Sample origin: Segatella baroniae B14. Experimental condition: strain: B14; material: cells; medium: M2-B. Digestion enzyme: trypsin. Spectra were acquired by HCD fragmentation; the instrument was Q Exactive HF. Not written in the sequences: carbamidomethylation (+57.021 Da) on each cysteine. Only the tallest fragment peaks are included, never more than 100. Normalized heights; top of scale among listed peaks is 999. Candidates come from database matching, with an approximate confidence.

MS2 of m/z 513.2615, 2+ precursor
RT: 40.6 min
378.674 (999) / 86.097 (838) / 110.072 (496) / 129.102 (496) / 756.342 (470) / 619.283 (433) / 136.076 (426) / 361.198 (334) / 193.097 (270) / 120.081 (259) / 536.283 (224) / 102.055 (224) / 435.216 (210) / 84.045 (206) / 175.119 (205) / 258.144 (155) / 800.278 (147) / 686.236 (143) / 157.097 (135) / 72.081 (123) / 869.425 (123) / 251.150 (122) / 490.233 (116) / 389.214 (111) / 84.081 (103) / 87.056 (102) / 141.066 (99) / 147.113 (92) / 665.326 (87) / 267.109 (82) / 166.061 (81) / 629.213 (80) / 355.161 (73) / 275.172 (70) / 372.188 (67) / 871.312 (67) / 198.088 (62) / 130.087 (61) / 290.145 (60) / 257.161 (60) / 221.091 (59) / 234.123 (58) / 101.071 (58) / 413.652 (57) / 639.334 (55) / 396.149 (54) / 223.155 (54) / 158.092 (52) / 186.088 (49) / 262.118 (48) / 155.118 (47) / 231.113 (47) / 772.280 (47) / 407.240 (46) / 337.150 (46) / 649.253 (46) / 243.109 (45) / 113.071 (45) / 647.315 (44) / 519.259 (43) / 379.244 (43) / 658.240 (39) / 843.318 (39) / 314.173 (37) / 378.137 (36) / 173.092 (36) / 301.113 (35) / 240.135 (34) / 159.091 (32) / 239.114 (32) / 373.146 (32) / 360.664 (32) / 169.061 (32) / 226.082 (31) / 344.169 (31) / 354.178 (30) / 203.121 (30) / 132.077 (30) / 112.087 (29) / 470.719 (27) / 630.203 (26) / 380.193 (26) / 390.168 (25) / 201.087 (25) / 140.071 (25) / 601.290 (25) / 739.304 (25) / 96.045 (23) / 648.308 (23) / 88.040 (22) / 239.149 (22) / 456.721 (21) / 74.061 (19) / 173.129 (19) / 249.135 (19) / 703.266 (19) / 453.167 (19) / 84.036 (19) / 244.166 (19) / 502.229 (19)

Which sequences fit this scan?
GVIHEEWR, confident, 99%

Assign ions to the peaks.
175.12 y1, 361.20 y2, 619.28 y4, 756.34 y5, 378.67 y5^2, 869.43 y6, 435.22 y6^2, 157.10 b2, 407.24 b4, 536.28 b5, 665.33 b6, 158.09 y1-NH3, 344.17 y2-NH3, 647.32 b6-H2O, 129.10 a2, 379.24 a4, 223.16 IH-CO internal, 239.11 HE-CO internal, 251.15 IH internal, 267.11 HE internal, 380.19 IHE internal, 396.15 HEE internal, 72.08 immonium V, 84.05 immonium E-H2O, 86.10 immonium L/I, 102.06 immonium E, 110.07 immonium H, 112.09 immonium R-NH3, 159.09 immonium W